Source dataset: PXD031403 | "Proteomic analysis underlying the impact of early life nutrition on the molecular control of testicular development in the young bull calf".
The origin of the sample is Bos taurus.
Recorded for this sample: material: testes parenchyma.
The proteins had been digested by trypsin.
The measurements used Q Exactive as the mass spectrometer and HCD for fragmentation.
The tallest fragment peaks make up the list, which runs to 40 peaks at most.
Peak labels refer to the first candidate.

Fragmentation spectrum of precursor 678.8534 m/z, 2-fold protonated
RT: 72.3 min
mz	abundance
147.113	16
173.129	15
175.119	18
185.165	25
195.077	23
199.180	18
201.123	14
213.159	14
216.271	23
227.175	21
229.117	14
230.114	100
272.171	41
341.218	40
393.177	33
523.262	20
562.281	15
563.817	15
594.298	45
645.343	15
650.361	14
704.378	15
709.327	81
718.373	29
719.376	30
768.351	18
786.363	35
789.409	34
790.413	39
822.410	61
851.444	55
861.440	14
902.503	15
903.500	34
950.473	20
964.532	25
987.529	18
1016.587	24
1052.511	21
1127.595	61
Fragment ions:
y1	147.113
b2	230.114
b3	393.177
y6	704.378
y7	851.444
y8	964.532
y9	1127.595
ID: TQYIFNNMVVK, confident
Mods: none | Elemental formula: C62H97N15O17S | Mass error: +1.1 ppm | Explained intensity: 26% | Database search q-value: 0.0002 | Protein match: Alpha-mannosidase (MAN2A1, F1N7T2) | Protein positions: 193-203 | Precursor neutral mass: 1355.692 Da | Order not shown by the fragments: T1-Q2, N6-V10